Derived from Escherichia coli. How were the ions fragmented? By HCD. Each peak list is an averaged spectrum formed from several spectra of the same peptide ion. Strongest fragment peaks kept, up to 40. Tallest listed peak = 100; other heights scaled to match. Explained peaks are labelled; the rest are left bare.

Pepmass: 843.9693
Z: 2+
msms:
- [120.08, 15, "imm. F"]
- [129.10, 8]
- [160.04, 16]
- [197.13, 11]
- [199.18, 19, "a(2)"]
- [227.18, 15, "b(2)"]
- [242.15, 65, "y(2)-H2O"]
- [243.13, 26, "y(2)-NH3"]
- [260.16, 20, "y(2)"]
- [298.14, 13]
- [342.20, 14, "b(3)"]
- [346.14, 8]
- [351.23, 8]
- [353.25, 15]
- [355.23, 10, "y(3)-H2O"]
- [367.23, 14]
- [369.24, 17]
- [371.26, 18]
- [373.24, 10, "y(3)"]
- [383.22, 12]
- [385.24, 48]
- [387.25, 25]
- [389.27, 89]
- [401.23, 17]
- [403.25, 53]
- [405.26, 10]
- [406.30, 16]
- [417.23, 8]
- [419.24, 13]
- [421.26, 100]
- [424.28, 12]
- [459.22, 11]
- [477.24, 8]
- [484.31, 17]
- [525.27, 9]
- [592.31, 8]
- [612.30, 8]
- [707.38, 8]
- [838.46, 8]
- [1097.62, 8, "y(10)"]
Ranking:
#1 LLDFTPAELNSLLQL	90%
Chemical formula: C78H127N17O24 | Theoretical neutral mass: 1685.9240 Da | Source protein: Ornithine carbamoyltransferase subunit I (argI, P04391) | Position in protein: 12-26 | Protein's organism: Escherichia coli